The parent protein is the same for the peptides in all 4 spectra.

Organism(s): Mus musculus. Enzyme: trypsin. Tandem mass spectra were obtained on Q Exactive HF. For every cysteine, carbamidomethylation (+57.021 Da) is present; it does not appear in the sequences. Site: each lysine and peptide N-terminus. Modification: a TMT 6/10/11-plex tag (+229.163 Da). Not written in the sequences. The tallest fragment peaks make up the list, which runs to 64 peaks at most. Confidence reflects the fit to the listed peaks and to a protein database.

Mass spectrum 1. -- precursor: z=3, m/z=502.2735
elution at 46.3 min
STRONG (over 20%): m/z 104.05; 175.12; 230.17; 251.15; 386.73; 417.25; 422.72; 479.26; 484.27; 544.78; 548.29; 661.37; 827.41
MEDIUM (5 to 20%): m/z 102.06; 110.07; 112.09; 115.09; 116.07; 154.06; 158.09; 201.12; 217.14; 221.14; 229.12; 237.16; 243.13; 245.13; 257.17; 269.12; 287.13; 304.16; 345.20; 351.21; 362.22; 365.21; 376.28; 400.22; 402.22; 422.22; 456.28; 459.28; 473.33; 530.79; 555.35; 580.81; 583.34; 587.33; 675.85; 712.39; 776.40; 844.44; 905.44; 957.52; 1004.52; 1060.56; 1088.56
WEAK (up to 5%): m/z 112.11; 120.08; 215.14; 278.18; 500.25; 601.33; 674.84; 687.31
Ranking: {"DRVEDLMLER": "99%"}
Fragment assignments: 102.06 = imm(E); 104.05 = imm(M); 112.09 = imm(R-NH3); 158.09 = y1-NH3+; 175.12 = y1+; 201.12 = int. VE-CO; 215.14 = int. LE-CO; 217.14 = int. LM-CO; 229.12 = int. VE; 230.17 = cleaved tag; 243.13 = int. LE; 245.13 = int. LM; 251.15 = b2++; 287.13 = y2-NH3+; 304.16 = y2+; 345.20 = b1+; 365.21 = b4++; 400.22 = y3-NH3+; 417.25 = y3+; 422.72 = b5++; 479.26 = b6++; 484.27 = b2-NH3+; 500.25 = int. RVED; 544.78 = b7++; 548.29 = y4+; 580.81 = y9++; 583.34 = b3-NH3+; 601.33 = b8++; 661.37 = y5+; 712.39 = b4-NH3+; 776.40 = y6+; 827.41 = b5-NH3+; 844.44 = b5+; 905.44 = y7+; 957.52 = b6+; 1004.52 = y8+; 1060.56 = a7+; 1088.56 = b7+

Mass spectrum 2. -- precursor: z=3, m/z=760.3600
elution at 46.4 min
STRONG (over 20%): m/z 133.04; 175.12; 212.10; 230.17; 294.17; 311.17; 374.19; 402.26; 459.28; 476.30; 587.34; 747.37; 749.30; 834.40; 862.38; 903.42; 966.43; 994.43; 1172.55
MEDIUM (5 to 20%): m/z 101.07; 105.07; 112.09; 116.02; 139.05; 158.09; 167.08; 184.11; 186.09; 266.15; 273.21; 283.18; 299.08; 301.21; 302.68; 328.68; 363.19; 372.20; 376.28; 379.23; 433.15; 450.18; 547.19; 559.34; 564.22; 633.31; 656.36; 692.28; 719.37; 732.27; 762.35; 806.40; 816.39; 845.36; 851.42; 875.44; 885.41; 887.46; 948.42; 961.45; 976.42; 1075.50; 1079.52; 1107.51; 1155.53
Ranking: {"ATGQCSCLPNVIGQNCDR": "99%"}
Fragment assignments: 101.07 = imm(Q); 112.09 = imm(R-NH3); 133.04 = imm(C(cam)); 158.09 = y1-NH3+; 175.12 = y1+; 184.11 = int. PN-CO; 186.09 = int. GQ; 212.10 = int. PN; 230.17 = cleaved tag; 273.21 = a1+; 301.21 = b1+; 311.17 = int. PNV; 402.26 = b2+; 433.15 = y3-NH3+; 450.18 = y3+; 459.28 = b3+; 547.19 = y4-NH3+; 559.34 = a4+; 564.22 = y4+; 587.34 = b4+; 692.28 = y5+; 719.37 = a5+; 732.27 = y6-NH3+; 747.37 = b5+; 749.30 = y6+; 806.40 = a6+; 816.39 = b6-H2O+; 834.40 = b6+; 845.36 = y7-NH3+; 862.38 = y7+; 961.45 = y8+; 966.43 = a7+; 976.42 = b7-H2O+; 994.43 = b7+; 1075.50 = y9+; 1079.52 = a8+; 1107.51 = b8+; 1155.53 = y10-NH3+; 1172.55 = y10+

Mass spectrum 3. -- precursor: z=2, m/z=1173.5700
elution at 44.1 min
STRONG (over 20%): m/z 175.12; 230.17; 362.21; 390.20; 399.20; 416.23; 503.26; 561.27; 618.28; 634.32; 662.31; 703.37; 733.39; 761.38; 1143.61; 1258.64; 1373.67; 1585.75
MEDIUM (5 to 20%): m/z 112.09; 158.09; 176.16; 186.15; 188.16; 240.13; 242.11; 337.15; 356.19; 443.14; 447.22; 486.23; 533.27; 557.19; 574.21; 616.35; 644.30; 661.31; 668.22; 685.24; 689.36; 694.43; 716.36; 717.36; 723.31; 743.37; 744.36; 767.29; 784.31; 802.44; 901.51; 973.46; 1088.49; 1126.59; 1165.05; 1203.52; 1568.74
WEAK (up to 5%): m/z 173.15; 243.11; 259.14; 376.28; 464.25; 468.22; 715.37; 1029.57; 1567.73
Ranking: {"CGNTVPDDDNQVVSLSPGSR": "99%"}
Fragment assignments: 112.09 = imm(R-NH3); 158.09 = y1-NH3+; 175.12 = y1+; 230.17 = cleaved tag; 242.11 = int. SPG; 243.11 = int. NQ; 362.21 = a1+; 390.20 = b1+; 399.20 = y4-NH3+; 416.23 = y4+; 443.14 = int. PDDD; 447.22 = b2+; 486.23 = y5-NH3+; 503.26 = y5+; 533.27 = a3+; 557.19 = int. PDDDN; 561.27 = b3+; 616.35 = y6+; 634.32 = a4+; 644.30 = b4-H2O+; 662.31 = b4+; 685.24 = int. PDDDNQ; 703.37 = y7+; 733.39 = a5+; 743.37 = b5-H2O+; 744.36 = b5-NH3+; 761.38 = b5+; 802.44 = y8+; 901.51 = y9+; 973.46 = b7+; 1029.57 = y10+; 1088.49 = b8+; 1126.59 = y11-NH3+; 1143.61 = y11+; 1165.05 = precursor-NH3++; 1203.52 = b9+; 1258.64 = y12+; 1373.67 = y13+; 1567.73 = y15-H2O+; 1568.74 = y15-H2O+ isotope; 1585.75 = y15+

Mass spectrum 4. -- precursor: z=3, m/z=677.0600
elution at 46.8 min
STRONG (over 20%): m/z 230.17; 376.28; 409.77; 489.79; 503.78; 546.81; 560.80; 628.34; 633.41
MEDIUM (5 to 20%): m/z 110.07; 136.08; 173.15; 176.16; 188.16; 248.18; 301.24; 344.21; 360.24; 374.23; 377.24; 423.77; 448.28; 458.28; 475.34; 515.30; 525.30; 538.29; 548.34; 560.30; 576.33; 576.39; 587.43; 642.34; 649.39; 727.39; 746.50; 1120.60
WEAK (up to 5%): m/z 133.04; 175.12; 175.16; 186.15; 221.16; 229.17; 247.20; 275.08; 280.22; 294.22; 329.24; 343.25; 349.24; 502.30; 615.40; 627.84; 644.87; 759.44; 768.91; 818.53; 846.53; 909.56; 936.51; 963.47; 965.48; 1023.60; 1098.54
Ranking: {"KCVCNYLGTVK": "99%"}
Fragment assignments: 133.04 = imm(C(cam)); 136.08 = imm(Y); 230.17 = cleaved tag; 275.08 = int. CN; 294.22 = b1++; 374.23 = b2++; 376.28 = y1+; 423.77 = b3++; 475.34 = y2+; 503.78 = b4++; 560.80 = b5++; 576.39 = y3+; 587.43 = b1+; 615.40 = y4-H2O+; 633.41 = y4+; 642.34 = b6++; 727.39 = b8++; 746.50 = y5+; 768.91 = b9-H2O++; 818.53 = a3+; 846.53 = b3+; 909.56 = y6+; 1023.60 = y7+; 1120.60 = b5+

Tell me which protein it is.
Laminin subunit beta-1 (Lamb1, P02469).